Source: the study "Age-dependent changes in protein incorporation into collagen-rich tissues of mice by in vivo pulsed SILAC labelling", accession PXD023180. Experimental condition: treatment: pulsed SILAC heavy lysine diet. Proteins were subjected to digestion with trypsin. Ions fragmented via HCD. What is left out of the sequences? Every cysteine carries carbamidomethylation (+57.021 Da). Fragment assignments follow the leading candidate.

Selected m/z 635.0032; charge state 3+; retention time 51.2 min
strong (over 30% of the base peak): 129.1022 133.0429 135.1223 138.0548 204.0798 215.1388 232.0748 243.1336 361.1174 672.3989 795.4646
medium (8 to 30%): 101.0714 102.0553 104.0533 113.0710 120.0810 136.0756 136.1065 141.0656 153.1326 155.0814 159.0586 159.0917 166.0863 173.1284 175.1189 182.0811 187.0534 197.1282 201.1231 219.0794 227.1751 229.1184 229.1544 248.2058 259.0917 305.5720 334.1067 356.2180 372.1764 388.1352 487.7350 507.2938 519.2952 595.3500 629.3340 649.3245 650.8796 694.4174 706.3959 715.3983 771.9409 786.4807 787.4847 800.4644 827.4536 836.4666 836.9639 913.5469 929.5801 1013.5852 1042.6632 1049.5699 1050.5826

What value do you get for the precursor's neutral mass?
Result 1901.988 Da; calc: (m/z − 1.00728) × 3.

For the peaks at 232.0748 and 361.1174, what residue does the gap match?
Gap: 129.0426 | Match: glutamate (E) | Residue mass: 129.0426

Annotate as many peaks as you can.
204.0798 (a2), 135.1223 (y1-H2O), 232.0748 (b2), 795.4646 (y7), 133.0429 (a1), 361.1174 (b3), 595.3500 (y5), 153.1326 (y1), 771.9409 (y13²⁺), 929.5801 (y8), 836.9639 (y14²⁺ 13C), 102.0553 (immonium E), 836.4666 (y14²⁺), 715.3983 (y12²⁺), 827.4536 (y14-H2O²⁺), 136.1065 (y1-NH3), 694.4174 (y6), 706.3959 (y12-H2O²⁺), 650.8796 (y11²⁺), 372.1764 (int(ELE)), 1042.6632 (y9), 248.2058 (y2-H2O), 388.1352 (int(EEE))

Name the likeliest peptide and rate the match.
CAELEEELK[+6.0201]TVTNNLK[+6.0201]
ID confidence: almost certain

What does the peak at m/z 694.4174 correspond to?
What appears at m/z 694.4174 is y6, namely the last 6 residues (VTNNLK), charge 1+.

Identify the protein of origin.
Tropomyosin alpha-1 chain (Tpm1, P58771), residues 190 to 205.

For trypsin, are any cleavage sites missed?
No missed sites.

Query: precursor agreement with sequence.
theoretical_mz=635.0008; error=+3.7 ppm.